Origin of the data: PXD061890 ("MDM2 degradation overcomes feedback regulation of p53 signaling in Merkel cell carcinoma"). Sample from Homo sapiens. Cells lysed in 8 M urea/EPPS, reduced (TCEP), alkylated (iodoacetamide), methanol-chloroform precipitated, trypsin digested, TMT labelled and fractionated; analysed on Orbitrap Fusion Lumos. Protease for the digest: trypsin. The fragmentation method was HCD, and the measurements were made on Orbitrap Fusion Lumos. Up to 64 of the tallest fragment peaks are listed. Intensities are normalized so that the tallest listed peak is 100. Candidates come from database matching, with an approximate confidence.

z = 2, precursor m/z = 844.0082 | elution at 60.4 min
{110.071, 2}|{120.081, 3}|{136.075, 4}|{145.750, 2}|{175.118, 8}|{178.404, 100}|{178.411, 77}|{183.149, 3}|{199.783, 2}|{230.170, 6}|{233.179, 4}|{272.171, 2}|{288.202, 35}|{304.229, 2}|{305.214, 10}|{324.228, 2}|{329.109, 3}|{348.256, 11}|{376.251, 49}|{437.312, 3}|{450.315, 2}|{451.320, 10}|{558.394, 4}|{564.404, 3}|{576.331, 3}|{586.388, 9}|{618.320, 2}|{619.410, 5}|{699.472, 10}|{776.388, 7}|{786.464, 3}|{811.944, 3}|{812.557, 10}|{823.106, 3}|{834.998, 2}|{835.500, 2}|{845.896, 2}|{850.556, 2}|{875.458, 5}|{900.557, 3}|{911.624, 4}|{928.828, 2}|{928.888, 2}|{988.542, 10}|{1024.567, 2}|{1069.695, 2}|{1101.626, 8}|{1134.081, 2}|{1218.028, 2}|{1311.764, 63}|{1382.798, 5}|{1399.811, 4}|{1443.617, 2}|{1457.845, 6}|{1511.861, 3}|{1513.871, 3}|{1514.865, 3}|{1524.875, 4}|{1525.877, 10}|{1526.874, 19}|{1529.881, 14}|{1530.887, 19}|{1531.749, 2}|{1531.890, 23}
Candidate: (tmtpro)-APIILVGTQSDLR
ID confidence: very strong
Also possible: none in contention
Formula: C69[13C]7H132N18[15N]2O22
Monoisotopic mass: 1686.0001 Da
Precursor error: +1.1 ppm
Matched intensity: 41%
Bonds covered: 8 of 12
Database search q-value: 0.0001
Protein match: Rho-related GTP-binding protein RhoU (RHOU, Q7L0Q8)
Assignments: y1 (175.118), y2 (288.202), tag ion (305.214), internal PII (324.228), a1 (348.256), b1 (376.251), internal PIIL (437.312), a3 (558.394), b3 (586.388), y5 (618.320), b4 (699.472), y7 (776.388), b5 (812.557), parent-H2O(2+) (834.998), parent-NH3(2+) (835.500), y8 (875.458), b6 (911.624), y9 (988.542), b8 (1069.695), y10 (1101.626), y12 (1311.764), b11 (1399.811)